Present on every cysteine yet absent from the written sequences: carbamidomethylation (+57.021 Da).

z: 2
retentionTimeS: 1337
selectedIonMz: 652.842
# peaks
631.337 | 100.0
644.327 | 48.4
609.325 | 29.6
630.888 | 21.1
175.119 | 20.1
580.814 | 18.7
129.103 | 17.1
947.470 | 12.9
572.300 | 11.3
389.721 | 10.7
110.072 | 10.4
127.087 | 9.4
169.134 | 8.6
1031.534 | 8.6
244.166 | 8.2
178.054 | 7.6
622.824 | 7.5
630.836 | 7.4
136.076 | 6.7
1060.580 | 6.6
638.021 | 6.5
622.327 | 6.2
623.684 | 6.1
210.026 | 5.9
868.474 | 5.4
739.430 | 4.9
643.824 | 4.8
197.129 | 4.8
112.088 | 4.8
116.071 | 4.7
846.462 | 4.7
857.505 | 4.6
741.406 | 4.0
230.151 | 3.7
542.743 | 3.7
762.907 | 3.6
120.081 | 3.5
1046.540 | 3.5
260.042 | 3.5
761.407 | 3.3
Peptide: [+43.0058]-TPVGEYRVQGR
Estimated probability: 40%
Neutral mass: 1303.669 Da
Fragment ions:
m/z 112.088: immonium R-NH3
m/z 136.076: immonium Y
m/z 175.119: y1+
m/z 389.721: y6++
m/z 572.300: y10-NH3++
m/z 580.814: y10++
m/z 643.824: precursor-H2O++
m/z 644.327: precursor-NH3++
m/z 761.407: y6-NH3+
m/z 947.470: y8-NH3+
m/z 1046.540: y9-NH3+

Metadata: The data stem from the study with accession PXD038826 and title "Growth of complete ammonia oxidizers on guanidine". The sample was obtained from Candidatus Nitrospira inopinata. Enzyme: trypsin. Fragmentation: HCD; instrument: Q Exactive HF.